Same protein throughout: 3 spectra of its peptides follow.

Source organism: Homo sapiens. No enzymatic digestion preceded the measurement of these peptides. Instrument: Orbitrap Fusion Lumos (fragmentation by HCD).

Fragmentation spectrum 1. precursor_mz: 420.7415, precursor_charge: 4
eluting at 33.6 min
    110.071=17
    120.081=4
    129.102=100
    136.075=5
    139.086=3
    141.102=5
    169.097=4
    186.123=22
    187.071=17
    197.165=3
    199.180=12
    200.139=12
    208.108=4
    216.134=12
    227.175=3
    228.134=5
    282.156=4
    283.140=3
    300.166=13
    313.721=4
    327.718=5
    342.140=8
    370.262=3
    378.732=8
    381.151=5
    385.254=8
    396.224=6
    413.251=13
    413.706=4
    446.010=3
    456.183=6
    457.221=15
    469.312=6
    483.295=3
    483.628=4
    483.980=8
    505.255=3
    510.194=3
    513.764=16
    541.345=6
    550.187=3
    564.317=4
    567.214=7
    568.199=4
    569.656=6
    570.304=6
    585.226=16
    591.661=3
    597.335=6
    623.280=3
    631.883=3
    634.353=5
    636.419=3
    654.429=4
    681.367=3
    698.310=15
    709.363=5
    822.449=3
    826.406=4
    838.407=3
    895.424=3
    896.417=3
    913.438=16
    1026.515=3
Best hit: GKNIKIISKIENHEG, probability 98%
Ions assigned:
    110.071=17 [imm(H)]
    120.081=4 [none]
    129.102=100 [none]
    136.075=5 [none]
    139.086=3 [none]
    141.102=5 [none]
    169.097=4 [b2-NH3]
    186.123=22 [b2]
    187.071=17 [y2-H2O]
    197.165=3 [none]
    199.180=12 [int II-CO]
    200.139=12 [int NI-CO]
    208.108=4 [none]
    216.134=12 [int SK]
    227.175=3 [int II]
    228.134=5 [int NI]
    282.156=4 [b3-H2O]
    283.140=3 [b3-NH3]
    300.166=13 [b3]
    313.721=4 [none]
    327.718=5 [b6++]
    342.140=8 [y3]
    370.262=3 [none]
    378.732=8 [none]
    381.151=5 [int ENH]
    385.254=8 [a4]
    396.224=6 [b4-NH3]
    413.251=13 [b4]
    413.706=4 [y7++]
    446.010=3 [none]
    456.183=6 [y4]
    457.221=15 [y8++]
    469.312=6 [int NIKI]
    483.295=3 [none]
    483.628=4 [none]
    483.980=8 [none]
    505.255=3 [y9-NH3++]
    510.194=3 [int ENHE]
    513.764=16 [y9++]
    541.345=6 [b5]
    550.187=3 [none]
    564.317=4 [none]
    567.214=7 [y5-H2O]
    568.199=4 [y5-NH3]
    569.656=6 [none]
    570.304=6 [y10++]
    585.226=16 [y5]
    591.661=3 [none]
    597.335=6 [none]
    623.280=3 [none]
    631.883=3 [none]
    634.353=5 [y11++]
    636.419=3 [b6-H2O]
    654.429=4 [b6]
    681.367=3 [none]
    698.310=15 [y6]
    709.363=5 [none]
    822.449=3 [none]
    826.406=4 [y7]
    838.407=3 [none]
    895.424=3 [y8-H2O]
    896.417=3 [y8-NH3]
    913.438=16 [y8]
    1026.515=3 [y9]

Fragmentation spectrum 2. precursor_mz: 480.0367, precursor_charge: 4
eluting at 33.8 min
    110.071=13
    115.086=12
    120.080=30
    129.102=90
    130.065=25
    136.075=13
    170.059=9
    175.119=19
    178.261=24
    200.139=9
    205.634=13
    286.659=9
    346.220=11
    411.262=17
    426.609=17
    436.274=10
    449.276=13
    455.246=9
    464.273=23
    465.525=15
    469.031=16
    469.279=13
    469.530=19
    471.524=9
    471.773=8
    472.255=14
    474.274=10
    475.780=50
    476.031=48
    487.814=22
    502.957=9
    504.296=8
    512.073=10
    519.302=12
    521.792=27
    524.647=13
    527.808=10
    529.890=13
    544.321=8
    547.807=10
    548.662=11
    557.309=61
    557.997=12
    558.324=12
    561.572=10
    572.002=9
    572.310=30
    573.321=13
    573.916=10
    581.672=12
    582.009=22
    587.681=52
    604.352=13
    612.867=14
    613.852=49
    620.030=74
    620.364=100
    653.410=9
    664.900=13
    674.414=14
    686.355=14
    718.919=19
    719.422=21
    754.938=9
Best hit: RPRAPIIAVTRNPQTAR, probability 99%
Ions assigned:
    110.071=13 [none]
    115.086=12 [none]
    120.080=30 [none]
    129.102=90 [none]
    130.065=25 [none]
    136.075=13 [none]
    170.059=9 [none]
    175.119=19 [y1]
    178.261=24 [none]
    200.139=9 [none]
    205.634=13 [b3++]
    286.659=9 [y5++]
    346.220=11 [b6++]
    411.262=17 [b11+++]
    426.609=17 [none]
    436.274=10 [none]
    449.276=13 [b12+++]
    455.246=9 [none]
    464.273=23 [b4-NH3]
    465.525=15 [none]
    469.031=16 [none]
    469.279=13 [none]
    469.530=19 [none]
    471.524=9 [none]
    471.773=8 [none]
    472.255=14 [y8++]
    474.274=10 [none]
    475.780=50 [precursor-NH3++++]
    476.031=48 [precursor-NH3++++ isotope]
    487.814=22 [b9++]
    502.957=9 [none]
    504.296=8 [none]
    512.073=10 [none]
    519.302=12 [none]
    521.792=27 [y9++]
    524.647=13 [none]
    527.808=10 [none]
    529.890=13 [none]
    544.321=8 [none]
    547.807=10 [none]
    548.662=11 [none]
    557.309=61 [y10++]
    557.997=12 [b15+++]
    558.324=12 [none]
    561.572=10 [none]
    572.002=9 [none]
    572.310=30 [y5]
    573.321=13 [none]
    573.916=10 [none]
    581.672=12 [b16+++]
    582.009=22 [b16+++ isotope]
    587.681=52 [y16+++]
    604.352=13 [none]
    612.867=14 [none]
    613.852=49 [y11++]
    620.030=74 [none]
    620.364=100 [none]
    653.410=9 [none]
    664.900=13 [b12-NH3++]
    674.414=14 [b6-NH3]
    686.355=14 [y6]
    718.919=19 [y13++]
    719.422=21 [y13++ isotope]
    754.938=9 [none]

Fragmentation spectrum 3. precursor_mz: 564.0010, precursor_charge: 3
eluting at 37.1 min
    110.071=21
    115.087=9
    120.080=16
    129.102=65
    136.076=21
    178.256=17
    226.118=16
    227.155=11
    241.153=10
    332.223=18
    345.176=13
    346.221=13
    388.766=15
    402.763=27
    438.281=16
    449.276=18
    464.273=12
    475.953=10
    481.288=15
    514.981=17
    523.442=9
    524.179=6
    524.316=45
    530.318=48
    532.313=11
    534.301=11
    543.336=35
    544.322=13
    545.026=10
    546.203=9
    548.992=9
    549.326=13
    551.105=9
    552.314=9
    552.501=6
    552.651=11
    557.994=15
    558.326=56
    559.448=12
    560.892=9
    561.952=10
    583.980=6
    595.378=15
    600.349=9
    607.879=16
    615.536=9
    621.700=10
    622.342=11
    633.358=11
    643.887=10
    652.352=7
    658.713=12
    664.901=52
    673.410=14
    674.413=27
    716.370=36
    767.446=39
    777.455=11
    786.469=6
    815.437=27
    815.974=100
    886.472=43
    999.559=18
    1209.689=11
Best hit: RPRAPIIAVTRNPQT, probability 99%
Ions assigned:
    110.071=21 [none]
    115.087=9 [none]
    120.080=16 [none]
    129.102=65 [none]
    136.076=21 [none]
    178.256=17 [none]
    226.118=16 [none]
    227.155=11 [none]
    241.153=10 [b4++]
    332.223=18 [none]
    345.176=13 [y3]
    346.221=13 [b6++]
    388.766=15 [none]
    402.763=27 [b7++]
    438.281=16 [b8++]
    449.276=18 [none]
    464.273=12 [b4-NH3]
    475.953=10 [none]
    481.288=15 [none]
    514.981=17 [none]
    523.442=9 [none]
    524.179=6 [none]
    524.316=45 [none]
    530.318=48 [none]
    532.313=11 [none]
    534.301=11 [none]
    543.336=35 [none]
    544.322=13 [none]
    545.026=10 [none]
    546.203=9 [none]
    548.992=9 [none]
    549.326=13 [none]
    551.105=9 [none]
    552.314=9 [none]
    552.501=6 [none]
    552.651=11 [none]
    557.994=15 [precursor-H2O+++]
    558.326=56 [precursor-NH3+++]
    559.448=12 [none]
    560.892=9 [none]
    561.952=10 [none]
    583.980=6 [none]
    595.378=15 [int PIIAVT]
    600.349=9 [none]
    607.879=16 [b11-NH3++]
    615.536=9 [none]
    621.700=10 [none]
    622.342=11 [none]
    633.358=11 [none]
    643.887=10 [none]
    652.352=7 [none]
    658.713=12 [none]
    664.901=52 [b12-NH3++]
    673.410=14 [b12++]
    674.413=27 [b6-NH3]
    716.370=36 [y6]
    767.446=39 [y14++]
    777.455=11 [b14-NH3++]
    786.469=6 [none]
    815.437=27 [y7]
    815.974=100 [none]
    886.472=43 [y8]
    999.559=18 [y9]
    1209.689=11 [y11]

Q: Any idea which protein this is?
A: Pyruvate kinase PKM (PKM, P14618).

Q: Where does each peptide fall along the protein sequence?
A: GKNIKIISKIENHEG (262-276), RPRAPIIAVTRNPQT (445-459), RPRAPIIAVTRNPQTAR (445-461).

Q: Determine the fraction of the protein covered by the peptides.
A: Coverage 6% (32/531 residues).